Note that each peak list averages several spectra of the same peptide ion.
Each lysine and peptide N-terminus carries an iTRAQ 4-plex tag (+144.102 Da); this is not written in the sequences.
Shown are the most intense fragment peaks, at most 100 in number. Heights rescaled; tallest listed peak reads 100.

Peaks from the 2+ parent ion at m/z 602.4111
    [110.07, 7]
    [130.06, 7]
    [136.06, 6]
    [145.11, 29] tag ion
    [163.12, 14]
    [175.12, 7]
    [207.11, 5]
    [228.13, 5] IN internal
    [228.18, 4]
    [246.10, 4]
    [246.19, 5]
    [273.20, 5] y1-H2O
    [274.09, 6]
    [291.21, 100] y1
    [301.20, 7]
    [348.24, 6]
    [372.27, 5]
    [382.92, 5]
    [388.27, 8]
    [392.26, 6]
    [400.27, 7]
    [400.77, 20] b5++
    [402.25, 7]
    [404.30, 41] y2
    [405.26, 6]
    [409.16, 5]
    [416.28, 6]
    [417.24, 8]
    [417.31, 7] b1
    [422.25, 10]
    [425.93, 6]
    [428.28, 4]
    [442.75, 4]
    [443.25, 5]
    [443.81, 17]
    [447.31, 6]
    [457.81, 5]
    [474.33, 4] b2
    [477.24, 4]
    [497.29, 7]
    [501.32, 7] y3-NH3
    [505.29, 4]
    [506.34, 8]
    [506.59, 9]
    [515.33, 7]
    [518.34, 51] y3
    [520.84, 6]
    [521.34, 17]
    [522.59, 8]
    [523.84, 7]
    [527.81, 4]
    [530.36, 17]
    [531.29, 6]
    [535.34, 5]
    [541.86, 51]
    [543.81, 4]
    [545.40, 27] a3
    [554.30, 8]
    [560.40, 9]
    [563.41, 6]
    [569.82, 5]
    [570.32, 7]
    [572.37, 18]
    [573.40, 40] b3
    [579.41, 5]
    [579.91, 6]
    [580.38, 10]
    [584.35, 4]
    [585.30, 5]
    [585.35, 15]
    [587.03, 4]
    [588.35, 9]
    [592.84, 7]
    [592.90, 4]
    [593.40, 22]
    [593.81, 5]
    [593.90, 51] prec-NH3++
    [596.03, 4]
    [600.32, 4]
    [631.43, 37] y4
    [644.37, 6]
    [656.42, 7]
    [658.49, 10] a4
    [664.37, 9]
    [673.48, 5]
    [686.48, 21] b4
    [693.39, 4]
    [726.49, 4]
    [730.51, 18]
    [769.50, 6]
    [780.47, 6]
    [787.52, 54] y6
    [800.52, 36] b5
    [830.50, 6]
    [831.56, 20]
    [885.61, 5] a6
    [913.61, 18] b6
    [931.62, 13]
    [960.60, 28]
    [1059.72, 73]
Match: KGVINLK, probability 0.85 / GKVLNLK, probability 0.10
Modifications: only the fixed ones
Bond coverage: 6 of 6

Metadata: Sample origin: Plasmodium falciparum. Acquired with HCD fragmentation.